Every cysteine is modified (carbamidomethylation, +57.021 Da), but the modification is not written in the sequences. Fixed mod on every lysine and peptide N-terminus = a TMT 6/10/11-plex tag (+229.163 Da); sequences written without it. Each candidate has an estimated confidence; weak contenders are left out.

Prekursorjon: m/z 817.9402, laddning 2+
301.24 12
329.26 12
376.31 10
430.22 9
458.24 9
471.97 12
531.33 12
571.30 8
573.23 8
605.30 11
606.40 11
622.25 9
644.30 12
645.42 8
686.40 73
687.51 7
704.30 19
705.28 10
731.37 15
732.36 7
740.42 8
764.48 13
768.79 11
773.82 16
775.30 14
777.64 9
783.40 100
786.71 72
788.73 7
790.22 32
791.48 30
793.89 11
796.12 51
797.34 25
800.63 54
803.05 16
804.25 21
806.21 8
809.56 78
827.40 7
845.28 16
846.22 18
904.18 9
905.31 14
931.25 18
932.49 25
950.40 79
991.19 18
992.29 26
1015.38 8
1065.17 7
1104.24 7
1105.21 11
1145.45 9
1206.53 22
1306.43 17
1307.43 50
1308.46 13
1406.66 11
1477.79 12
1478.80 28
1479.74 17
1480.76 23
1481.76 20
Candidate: VTTLSNPMAASASR
Confidence in the match: 0.90
Modified residues: only the fixed ones; Elemental formula: C65[13C]4H120N19[15N]O23S; Theoretical neutral mass: 1633.8660 Da; Intensity explained: 14%; Observed mass: 1633.866 Da; Residues the ladder does not order: P7-R14
Peak annotations: 790.22 y8+, 991.19 y10+, 1306.43 y13+, 845.28 b6+, 731.37 b5+, 531.33 b3+, 644.30 b4+, 301.24 a1+, 329.26 b1+, 430.22 b2+, 904.18 y9+, 732.36 b5+ isotope, 1104.24 y11+, 827.40 b6-H2O+

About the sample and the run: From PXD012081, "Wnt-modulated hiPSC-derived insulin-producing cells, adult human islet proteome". Species sampled: Homo sapiens. Experimental condition: run type: fraction series; material: hiPSC-derived pancreatic endocrine cells and adult pancreatic islets (mixed in TMT pool); extract: basic pH reversed-phase peptide fraction. Enzyme used for proteolysis: trypsin. The measurements used Orbitrap Fusion as the mass spectrometer and CID for fragmentation. Fragments were measured at unit resolution, so match them within 0.5 m/z.